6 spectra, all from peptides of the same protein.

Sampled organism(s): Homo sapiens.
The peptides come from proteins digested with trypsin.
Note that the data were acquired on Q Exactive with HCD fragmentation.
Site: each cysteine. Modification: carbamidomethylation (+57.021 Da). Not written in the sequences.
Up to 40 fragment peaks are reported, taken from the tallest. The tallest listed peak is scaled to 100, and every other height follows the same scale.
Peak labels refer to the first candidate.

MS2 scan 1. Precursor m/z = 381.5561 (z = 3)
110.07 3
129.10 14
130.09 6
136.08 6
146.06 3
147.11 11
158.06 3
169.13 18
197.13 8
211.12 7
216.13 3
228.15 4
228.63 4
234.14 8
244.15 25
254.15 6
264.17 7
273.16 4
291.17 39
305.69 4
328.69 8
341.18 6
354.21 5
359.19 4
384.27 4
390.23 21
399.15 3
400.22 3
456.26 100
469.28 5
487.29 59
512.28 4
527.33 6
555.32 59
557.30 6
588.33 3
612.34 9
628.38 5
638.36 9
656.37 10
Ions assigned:
* 129.10 = y1-18
* 130.09 = y1-17
* 147.11 = y1
* 169.13 = int(PV-28)
* 197.13 = int(PV)
* 211.12 = b2-17
* 216.13 = y2-18
* 228.15 = b2
* 228.63 = b4^2
* 234.14 = y2
* 244.15 = y5^2
* 254.15 = int(PVG)
* 273.16 = y3-18
* 291.17 = y3
* 328.69 = b6^2
* 341.18 = int(PVGS)
* 390.23 = y4
* 456.26 = b4
* 469.28 = y5-18
* 487.29 = y5
* 527.33 = a5
* 555.32 = b5
* 588.33 = y6
* 628.38 = a6
* 638.36 = b6-18
* 656.37 = b6
Possible identities:
- ARIDVTPVGSK (very high, 99%)

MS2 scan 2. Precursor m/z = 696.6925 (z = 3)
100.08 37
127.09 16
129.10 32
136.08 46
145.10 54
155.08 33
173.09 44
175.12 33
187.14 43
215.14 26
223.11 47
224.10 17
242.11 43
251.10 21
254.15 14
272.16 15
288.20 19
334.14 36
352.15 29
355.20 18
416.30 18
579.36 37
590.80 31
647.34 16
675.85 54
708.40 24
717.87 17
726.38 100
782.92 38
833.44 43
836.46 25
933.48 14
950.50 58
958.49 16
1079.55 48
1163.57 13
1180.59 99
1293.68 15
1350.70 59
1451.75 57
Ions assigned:
* 136.08 = immonium Y
* 145.10 = a2
* 155.08 = b2-18
* 173.09 = b2
* 175.12 = y1
* 187.14 = int(TI-28)
* 215.14 = int(TI)
* 223.11 = int(SY-28)
* 242.11 = b3-18
* 251.10 = int(SY)
* 254.15 = int(ITG-18)
* 272.16 = int(ITG)
* 288.20 = y2
* 334.14 = int(TSY-18)
* 352.15 = int(TSY)
* 416.30 = y3
* 579.36 = y4
* 590.80 = y9^2
* 647.34 = y10^2
* 675.85 = y11^2
* 708.40 = y5
* 717.87 = y12-17^2
* 726.38 = y12^2
* 782.92 = y13^2
* 833.44 = y14^2
* 836.46 = y6
* 933.48 = y7-17
* 950.50 = y7
* 958.49 = y16^2
* 1079.55 = y8
* 1163.57 = y9-17
* 1180.59 = y9
* 1293.68 = y10
* 1350.70 = y11
* 1451.75 = y12
Possible identities:
- ATSYTITGLTENQEYKIR (very high, 99%)

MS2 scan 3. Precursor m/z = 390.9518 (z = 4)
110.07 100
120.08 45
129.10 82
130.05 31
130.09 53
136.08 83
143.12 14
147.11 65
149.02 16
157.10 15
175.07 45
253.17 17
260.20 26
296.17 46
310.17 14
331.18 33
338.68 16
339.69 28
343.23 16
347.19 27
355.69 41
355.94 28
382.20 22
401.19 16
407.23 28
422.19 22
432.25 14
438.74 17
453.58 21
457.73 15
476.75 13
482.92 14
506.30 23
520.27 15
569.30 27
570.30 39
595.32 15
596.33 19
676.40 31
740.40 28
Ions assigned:
* 110.07 = immonium H
* 129.10 = y1-18
* 130.09 = y1-17
* 136.08 = immonium Y
* 147.11 = y1
* 175.07 = a2
* 260.20 = y2
* 343.23 = y3-64
* 407.23 = y3
* 453.58 = y11^3
* 506.30 = y4-64
* 569.30 = b5
* 570.30 = y4
* 676.40 = y6-64
* 740.40 = y6
Possible identities:
- DSLRPDHGLYM(ox)IK (very high, 99%)

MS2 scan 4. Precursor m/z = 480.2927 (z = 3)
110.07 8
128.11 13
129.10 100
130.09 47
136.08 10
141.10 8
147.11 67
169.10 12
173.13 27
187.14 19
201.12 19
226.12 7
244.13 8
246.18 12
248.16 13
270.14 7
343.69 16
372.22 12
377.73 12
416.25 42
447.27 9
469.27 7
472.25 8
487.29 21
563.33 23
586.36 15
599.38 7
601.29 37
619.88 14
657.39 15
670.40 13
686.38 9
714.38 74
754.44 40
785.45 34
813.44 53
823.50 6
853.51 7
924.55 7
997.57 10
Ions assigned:
* 129.10 = y1-18
* 130.09 = y1-17
* 141.10 = int(PA-28)
* 147.11 = y1
* 169.10 = int(PA)
* 173.13 = a2
* 201.12 = b2
* 244.13 = int(KD)
* 248.16 = y2
* 270.14 = int(PAT)
* 372.22 = int(KDK)
* 377.73 = y8^2
* 416.25 = y4
* 447.27 = y13^3
* 469.27 = y5-18
* 487.29 = y5
* 563.33 = y11^2
* 586.36 = y6
* 619.88 = y12^2
* 657.39 = y7
* 670.40 = y13^2
* 754.44 = y8
* 853.51 = b8
* 997.57 = y10
Possible identities:
- VTIKDKPAVAPATK (very high, 99%)
Another precursor seems to contribute: LSRDELVK, charge 2, m/z 480.28; its peaks: y2 246.18, b4 472.25, b5 601.29, b6 714.38, b7 813.44

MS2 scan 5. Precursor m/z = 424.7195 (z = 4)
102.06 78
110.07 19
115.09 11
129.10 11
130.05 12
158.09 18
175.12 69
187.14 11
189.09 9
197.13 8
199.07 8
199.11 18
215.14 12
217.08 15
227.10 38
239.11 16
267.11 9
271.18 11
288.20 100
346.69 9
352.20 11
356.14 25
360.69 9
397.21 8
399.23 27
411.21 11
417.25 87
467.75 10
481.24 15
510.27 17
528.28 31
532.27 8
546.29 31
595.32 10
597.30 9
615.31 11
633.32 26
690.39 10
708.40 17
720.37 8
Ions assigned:
* 102.06 = immonium E
* 110.07 = immonium H
* 158.09 = y1-17
* 175.12 = y1
* 187.14 = a2
* 189.09 = int(ES-28)
* 197.13 = b2-18
* 199.07 = int(ES-18)
* 199.11 = int(PE-28)
* 215.14 = b2
* 217.08 = int(ES)
* 227.10 = int(PE)
* 239.11 = int(TH)
* 267.11 = int(HE)
* 271.18 = y2-17
* 288.20 = y2
* 352.20 = b3
* 356.14 = int(PEE)
* 399.23 = y3-18
* 417.25 = y3
* 467.75 = b8^2
* 481.24 = b4
* 528.28 = y4-18
* 532.27 = b9^2
* 546.29 = y4
* 615.31 = y5-18
* 633.32 = y5
* 690.39 = b6-18
* 708.40 = b6
Possible identities:
- ITHEKVPEESEELR (very high, 99%)

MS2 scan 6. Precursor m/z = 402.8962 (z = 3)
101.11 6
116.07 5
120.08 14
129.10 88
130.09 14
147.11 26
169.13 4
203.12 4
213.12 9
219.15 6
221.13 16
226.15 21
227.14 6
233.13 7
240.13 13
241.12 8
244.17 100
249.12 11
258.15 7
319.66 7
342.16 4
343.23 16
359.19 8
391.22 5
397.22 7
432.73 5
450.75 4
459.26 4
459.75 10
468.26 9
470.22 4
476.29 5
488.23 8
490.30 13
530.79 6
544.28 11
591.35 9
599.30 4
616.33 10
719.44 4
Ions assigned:
* 101.11 = a1
* 120.08 = immonium F
* 129.10 = y1-18
* 130.09 = y1-17
* 147.11 = y1
* 221.13 = int(TF-28)
* 226.15 = y2-18
* 227.14 = y2-17
* 240.13 = b2-18
* 241.12 = b2-17
* 244.17 = y2
* 249.12 = int(TF)
* 258.15 = b2
* 342.16 = b3-17
* 343.23 = y3
* 359.19 = b3
* 397.22 = precursor-17^3
* 432.73 = b7^2
* 470.22 = b4-18
* 476.29 = int(KTFV)
* 488.23 = b4
* 490.30 = y4
* 530.79 = b9^2
* 591.35 = y5
* 599.30 = b5-17
* 616.33 = b5
* 719.44 = y6
Possible identities:
- KETEKTFVPK (very high, 99%)

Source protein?
Titin (TTN, Q8WZ42).